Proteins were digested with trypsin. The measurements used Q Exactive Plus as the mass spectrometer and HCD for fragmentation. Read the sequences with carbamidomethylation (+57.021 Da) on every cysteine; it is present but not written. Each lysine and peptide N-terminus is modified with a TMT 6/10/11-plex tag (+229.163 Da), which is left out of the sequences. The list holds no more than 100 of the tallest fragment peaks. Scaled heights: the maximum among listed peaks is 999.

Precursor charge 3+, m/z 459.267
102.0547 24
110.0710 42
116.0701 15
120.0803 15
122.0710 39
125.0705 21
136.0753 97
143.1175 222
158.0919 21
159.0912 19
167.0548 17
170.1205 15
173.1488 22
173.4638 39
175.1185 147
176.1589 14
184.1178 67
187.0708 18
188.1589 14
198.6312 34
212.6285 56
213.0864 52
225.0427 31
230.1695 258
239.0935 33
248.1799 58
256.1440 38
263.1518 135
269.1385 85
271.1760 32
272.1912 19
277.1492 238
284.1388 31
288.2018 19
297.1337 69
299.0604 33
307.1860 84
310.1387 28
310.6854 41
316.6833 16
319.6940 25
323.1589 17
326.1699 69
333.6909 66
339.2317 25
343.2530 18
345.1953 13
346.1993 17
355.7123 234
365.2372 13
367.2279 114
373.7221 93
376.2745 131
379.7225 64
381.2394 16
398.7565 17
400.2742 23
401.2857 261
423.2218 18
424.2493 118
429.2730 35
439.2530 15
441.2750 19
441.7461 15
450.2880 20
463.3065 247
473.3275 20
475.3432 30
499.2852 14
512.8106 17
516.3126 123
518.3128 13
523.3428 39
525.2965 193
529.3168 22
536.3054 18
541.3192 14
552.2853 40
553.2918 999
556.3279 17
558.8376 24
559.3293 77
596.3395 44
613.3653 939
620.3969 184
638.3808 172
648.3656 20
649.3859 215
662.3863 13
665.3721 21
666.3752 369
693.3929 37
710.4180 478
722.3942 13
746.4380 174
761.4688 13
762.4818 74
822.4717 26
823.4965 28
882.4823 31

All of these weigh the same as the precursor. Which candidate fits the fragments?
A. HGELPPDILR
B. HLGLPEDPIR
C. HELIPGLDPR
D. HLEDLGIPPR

A, namely HGELPPDILR. Series b and y, matched ions: 17 for A, 4 for B, 3 for C and 3 for D.

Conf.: 99%
Ions assigned: 102.0547 imm(E), 110.0710 imm(H), 158.0919 y1-NH3, 175.1185 y1, 184.1178 b1++, 187.0708 internal GE, 212.6285 b2++, 213.0864 internal PD, 230.1695 intact tag, 271.1760 y2-NH3, 277.1492 b3++, 288.2018 y2, 307.1860 y5++, 310.1387 internal PPD, 326.1699 internal PDI, 333.6909 b4++, 339.2317 a1, 355.7123 y6++, 367.2279 b1, 401.2857 y3, 423.2218 internal LPPD, 424.2493 b2, 439.2530 internal PDIL, 499.2852 y4-NH3, 516.3126 y4, 525.2965 a3, 536.3054 internal PPDIL, 553.2918 b3, 596.3395 y5-NH3, 613.3653 y5, 638.3808 a4, 648.3656 b4-H2O, 666.3752 b4, 693.3929 y6-NH3, 710.4180 y6, 823.4965 y7